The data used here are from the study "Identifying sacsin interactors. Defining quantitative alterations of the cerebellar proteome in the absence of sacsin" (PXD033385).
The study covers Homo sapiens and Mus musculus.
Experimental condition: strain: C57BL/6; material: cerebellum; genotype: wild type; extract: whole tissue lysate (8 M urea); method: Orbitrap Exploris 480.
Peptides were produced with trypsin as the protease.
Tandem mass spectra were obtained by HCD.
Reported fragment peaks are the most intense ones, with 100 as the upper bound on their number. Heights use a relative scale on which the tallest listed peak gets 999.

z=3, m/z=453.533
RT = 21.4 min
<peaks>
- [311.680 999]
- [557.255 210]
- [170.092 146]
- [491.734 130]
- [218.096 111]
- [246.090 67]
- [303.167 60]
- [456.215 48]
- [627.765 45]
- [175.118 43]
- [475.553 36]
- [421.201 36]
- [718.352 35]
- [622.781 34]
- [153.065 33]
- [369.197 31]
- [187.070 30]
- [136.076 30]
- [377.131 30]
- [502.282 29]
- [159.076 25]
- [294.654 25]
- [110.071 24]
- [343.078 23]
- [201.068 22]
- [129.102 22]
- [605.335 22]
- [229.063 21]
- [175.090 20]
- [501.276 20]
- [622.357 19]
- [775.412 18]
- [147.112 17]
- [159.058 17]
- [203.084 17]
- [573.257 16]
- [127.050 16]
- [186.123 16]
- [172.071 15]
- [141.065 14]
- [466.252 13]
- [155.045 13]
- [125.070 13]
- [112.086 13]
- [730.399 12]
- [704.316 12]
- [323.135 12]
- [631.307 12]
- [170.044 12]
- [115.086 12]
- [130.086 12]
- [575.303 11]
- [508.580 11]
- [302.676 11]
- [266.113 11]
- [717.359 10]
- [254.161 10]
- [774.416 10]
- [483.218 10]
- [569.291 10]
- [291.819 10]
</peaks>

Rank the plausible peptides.
NMMAACDPRHGR, 0.99

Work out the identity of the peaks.
y1	175.118
y3	369.197
y5	622.357
y5++	311.680
y8++	456.215
y9++	491.734
y10++	557.255
y11++	622.781
b2	246.090
b3	377.131
y5-NH3++	303.167
y9-NH3++	483.218
b2-NH3	229.063
a2	218.096
internal MA-CO	175.090
internal MA	203.084
internal PR	254.161
immonium H	110.071
immonium R-NH3	112.086

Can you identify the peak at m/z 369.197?
That's y3 at m/z 369.197, in other words the last 3 residues (HGR), charge 1+.